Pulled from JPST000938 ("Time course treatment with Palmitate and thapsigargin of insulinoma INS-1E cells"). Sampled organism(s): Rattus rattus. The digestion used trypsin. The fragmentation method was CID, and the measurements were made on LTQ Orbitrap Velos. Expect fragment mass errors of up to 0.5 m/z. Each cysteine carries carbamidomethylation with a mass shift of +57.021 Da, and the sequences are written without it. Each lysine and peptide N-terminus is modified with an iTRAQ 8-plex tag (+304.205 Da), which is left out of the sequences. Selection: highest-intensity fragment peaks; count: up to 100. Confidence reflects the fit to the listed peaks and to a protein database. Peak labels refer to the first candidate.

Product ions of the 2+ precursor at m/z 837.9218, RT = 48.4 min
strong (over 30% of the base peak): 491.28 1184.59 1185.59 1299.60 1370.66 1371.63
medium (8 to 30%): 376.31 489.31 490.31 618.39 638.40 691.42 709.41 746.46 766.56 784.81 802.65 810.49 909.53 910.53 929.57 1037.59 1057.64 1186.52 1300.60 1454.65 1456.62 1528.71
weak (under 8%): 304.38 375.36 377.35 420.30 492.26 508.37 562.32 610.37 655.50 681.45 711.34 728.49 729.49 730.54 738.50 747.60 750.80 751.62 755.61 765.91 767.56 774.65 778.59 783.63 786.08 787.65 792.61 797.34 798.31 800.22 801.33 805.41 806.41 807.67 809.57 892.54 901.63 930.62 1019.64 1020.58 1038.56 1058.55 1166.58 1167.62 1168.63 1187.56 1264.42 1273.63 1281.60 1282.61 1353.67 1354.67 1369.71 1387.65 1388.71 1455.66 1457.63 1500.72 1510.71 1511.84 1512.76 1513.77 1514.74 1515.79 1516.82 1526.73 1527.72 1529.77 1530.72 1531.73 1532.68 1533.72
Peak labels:
* 489.31 = y4+
* 618.39 = y5+ +E
* 746.46 = y6+ +Q
* 909.53 = y7+ +Y
* 1037.59 = y8+ +Q
* 1184.59 = y9+ +F
* 1299.60 = y10+ +D
* 376.31 = b1+ +A
* 491.28 = b2+ +D
* 638.40 = b3+ +F
* 766.56 = b4+ +Q
* 929.57 = b5+ +Y
* 1057.64 = b6+ +Q
* 1273.63 = b8+ +ES
* 1387.65 = b9+ +N
* 1500.72 = b10+ +L
* 728.49 = y6-H2O+
* 729.49 = y6-NH3+
* 892.54 = y7-NH3+
* 1019.64 = y8-H2O+
* 1020.58 = y8-NH3+
* 1166.58 = y9-H2O+
* 1167.62 = y9-NH3+
* 1281.60 = y10-H2O+
* 1282.61 = y10-NH3+
* 1369.71 = b9-H2O+
* 1370.66 = b9-NH3+
* 610.37 = a3+
* 738.50 = a4+
* 377.35 = b1+ isotope
* 492.26 = b2+ isotope
* 747.60 = y6+ isotope
* 767.56 = b4+ isotope
* 910.53 = y7+ isotope
* 930.62 = b5+ isotope
* 1038.56 = y8+ isotope
* 1058.55 = b6+ isotope
* 1185.59 = y9+ isotope
* 1300.60 = y10+ isotope
* 1371.63 = b9-NH3+ isotope
* 1388.71 = b9+ isotope
Putative peptide: ADFQYQESNLR (very high)
Modifications: only the fixed ones; Monoisotopic mass: 1673.8316 Da; Precursor error: -1.5 ppm; Share of listed intensity explained: 68%; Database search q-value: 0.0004; From protein: Protein FAM76B (Fam76b, A0A8I6AI20); Position in protein: 282-292; Observed mass: 1673.829 Da